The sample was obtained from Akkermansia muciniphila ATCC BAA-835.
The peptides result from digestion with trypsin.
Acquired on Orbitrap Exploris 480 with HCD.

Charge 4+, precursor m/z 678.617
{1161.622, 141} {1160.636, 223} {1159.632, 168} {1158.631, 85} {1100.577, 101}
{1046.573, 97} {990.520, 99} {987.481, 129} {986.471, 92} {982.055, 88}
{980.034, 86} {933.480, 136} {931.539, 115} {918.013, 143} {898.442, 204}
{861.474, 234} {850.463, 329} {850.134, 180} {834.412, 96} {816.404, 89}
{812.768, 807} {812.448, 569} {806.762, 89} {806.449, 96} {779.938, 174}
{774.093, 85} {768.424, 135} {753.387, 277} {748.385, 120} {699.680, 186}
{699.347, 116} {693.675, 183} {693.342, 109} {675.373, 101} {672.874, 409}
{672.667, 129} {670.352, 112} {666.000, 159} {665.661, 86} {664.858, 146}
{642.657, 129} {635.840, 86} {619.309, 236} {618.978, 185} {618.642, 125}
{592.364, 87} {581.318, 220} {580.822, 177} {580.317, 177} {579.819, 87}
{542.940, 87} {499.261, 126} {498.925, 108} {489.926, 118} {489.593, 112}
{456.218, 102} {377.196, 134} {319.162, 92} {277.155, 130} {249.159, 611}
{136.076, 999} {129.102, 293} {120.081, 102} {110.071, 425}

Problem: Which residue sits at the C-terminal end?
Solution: Aspartate, symbol D.

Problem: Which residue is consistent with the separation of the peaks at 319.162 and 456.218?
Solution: Measured gap 137.056 versus residue mass 137.059: a match to histidine (H).

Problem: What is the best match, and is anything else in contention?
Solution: YLDDIEKLYTLPARAPVPSLHGKD - confident

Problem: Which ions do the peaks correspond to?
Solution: 110.07 (imm. H) | 136.08 (imm. Y) | 249.16 (a(2)) | 277.16 (b(2)) | 319.16 (y(3)) | 377.20 (y(7)++) | 456.22 (y(4)) | 579.82 (y(11)-H2O++) | 580.32 (y(11)-NH3++) | 580.82 (y(21)++++) | 619.31 (b(10)-NH3++) | 672.87 (y(13)++) | 753.39 (y(7)) | 774.09 (y(21)+++) | 779.94 (y(15)++) | 812.45 (y(22)+++) | 850.13 (y(23)+++) | 850.46 (y(23)+++ M+1) | 861.47 (y(16)++) | 918.01 (y(17)++) | 980.03 (b(17)++) | 982.06 (y(18)++) | 990.52 (b(8)) | 1046.57 (y(19)++) | 1158.63 (y(11)-H2O) | 1159.63 (y(11)-NH3) | 1160.64 (y(21)++)